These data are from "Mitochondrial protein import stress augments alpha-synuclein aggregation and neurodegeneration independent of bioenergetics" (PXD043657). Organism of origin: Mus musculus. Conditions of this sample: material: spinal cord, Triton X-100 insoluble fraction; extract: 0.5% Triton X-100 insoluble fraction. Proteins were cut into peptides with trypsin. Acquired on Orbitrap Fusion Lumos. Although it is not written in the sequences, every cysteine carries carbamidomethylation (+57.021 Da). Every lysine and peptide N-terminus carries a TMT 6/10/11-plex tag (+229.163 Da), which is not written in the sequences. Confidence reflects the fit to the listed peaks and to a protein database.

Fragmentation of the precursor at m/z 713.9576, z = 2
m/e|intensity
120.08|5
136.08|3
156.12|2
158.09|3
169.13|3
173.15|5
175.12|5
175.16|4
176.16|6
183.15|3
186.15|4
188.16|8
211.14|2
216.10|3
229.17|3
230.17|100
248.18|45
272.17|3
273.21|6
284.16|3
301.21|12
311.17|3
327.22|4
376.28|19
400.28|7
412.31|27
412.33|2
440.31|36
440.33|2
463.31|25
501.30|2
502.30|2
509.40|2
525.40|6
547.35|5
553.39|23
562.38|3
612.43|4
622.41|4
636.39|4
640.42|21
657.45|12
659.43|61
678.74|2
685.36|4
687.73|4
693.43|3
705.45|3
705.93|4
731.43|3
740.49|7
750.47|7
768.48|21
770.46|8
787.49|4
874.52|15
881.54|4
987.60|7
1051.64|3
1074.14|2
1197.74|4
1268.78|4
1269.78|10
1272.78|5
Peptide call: PILSQPVSK (prob. 99%)
Monoisotopic mass: 1425.8961 Da
Cleavages seen: 8 of 8
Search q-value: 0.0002
Source protein: Caskin-1 (Caskin1, Q6P9K8)
Position in protein: 1232-1240
Species: Mus musculus
Observed mass: 1425.901 Da
Order not shown by the fragments: none
Fragment assignments: y1 at 376.28 | y2 at 463.31 | y3 at 562.38 | y4 at 659.43 | y5 at 787.49 | y6 at 874.52 | y7 at 987.60 | b1 at 327.22 | b2 at 440.31 | b3 at 553.39 | b4 at 640.42 | b5 at 768.48 | b8 at 1051.64 | y5-NH3 at 770.46 | b4-H2O at 622.41 | b5-H2O at 750.47 | a2 at 412.31 | a3 at 525.40 | a4 at 612.43 | a5 at 740.49 | precursor-NH3^2 at 705.45 | internal SQ at 216.10 | internal PVS at 284.16 | cleaved tag at 230.17